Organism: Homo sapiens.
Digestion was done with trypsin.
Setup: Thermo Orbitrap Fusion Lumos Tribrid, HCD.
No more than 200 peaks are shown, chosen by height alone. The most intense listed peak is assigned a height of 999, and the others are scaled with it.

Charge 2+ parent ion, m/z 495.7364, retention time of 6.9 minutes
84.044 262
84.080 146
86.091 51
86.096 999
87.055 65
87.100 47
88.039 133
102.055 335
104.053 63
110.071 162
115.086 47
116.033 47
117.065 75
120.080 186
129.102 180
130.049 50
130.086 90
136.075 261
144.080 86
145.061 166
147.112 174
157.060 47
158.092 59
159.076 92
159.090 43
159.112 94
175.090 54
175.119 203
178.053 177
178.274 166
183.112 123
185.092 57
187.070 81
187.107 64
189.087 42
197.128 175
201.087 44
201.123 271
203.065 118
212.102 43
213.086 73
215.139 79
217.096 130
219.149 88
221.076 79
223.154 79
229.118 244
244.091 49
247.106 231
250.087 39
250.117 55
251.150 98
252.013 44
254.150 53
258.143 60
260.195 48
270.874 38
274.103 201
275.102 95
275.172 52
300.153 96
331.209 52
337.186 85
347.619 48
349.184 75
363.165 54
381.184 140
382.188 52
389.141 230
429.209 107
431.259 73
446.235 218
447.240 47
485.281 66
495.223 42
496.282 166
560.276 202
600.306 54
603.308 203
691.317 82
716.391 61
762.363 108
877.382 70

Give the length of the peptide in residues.
The peptide is 9 residues long.

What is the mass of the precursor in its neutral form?
In daltons, 989.458, from (m/z − 1.00728) × 2.

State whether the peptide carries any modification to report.
No, none.

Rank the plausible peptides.
IDAMNPSSR, 99%

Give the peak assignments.
86.10 → imm L/I
87.06 → imm N
87.10 → imm L/I 13C
88.04 → imm D
104.05 → imm M
158.09 → y1-NH3
175.12 → y1
201.12 → a2
229.12 → b2
300.15 → b3
349.18 → y3
429.21 → y4-NH3
446.24 → y4
447.24 → y4 13C
560.28 → y5
691.32 → y6
877.38 → y8

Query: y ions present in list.
y1, y3, y4, y5, y6 and y8.